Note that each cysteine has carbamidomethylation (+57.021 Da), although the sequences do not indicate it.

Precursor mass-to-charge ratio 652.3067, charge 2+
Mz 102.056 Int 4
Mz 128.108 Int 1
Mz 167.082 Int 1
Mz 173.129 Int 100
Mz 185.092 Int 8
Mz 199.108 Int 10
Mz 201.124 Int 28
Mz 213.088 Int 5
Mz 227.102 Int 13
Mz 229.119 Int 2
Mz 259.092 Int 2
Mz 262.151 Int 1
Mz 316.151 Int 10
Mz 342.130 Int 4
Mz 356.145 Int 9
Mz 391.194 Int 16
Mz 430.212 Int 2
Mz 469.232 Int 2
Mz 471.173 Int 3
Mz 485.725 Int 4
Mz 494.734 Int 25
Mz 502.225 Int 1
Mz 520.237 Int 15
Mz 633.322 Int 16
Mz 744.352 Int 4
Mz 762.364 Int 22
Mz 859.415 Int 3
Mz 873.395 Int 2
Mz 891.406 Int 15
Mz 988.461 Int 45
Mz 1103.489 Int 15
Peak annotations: 391.194 is y3 +SRE, 520.237 is y4 +E, 1103.489 is y9, 201.124 is b2 +SI, 502.225 is y4-H2O, 173.129 is a2, 199.108 is internal EP-CO, 227.102 is internal EP, 229.119 is internal EV, 259.092 is internal EE, 316.151 is internal VES, 356.145 is internal EPE, 469.232 is internal IEPE, 102.056 is imm E
Top candidate: SIEPEEVESRE
Probability: 0.90
Molecular formula: C53H86N14O24; Monoisotopic mass: 1302.5939 Da; Mass error: +3.8 ppm; Matched intensity: 58%; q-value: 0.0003; Order taken from the database: S1-I2, E3-V7, S9-E11

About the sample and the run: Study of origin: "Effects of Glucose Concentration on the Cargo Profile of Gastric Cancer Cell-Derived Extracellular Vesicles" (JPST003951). The sample derives from Mus musculus. Sample details: strain: GAN-KP gastric cancer cells; material: extracellular vesicles from conditioned medium. Enzyme: trypsin. Recorded on Q Exactive.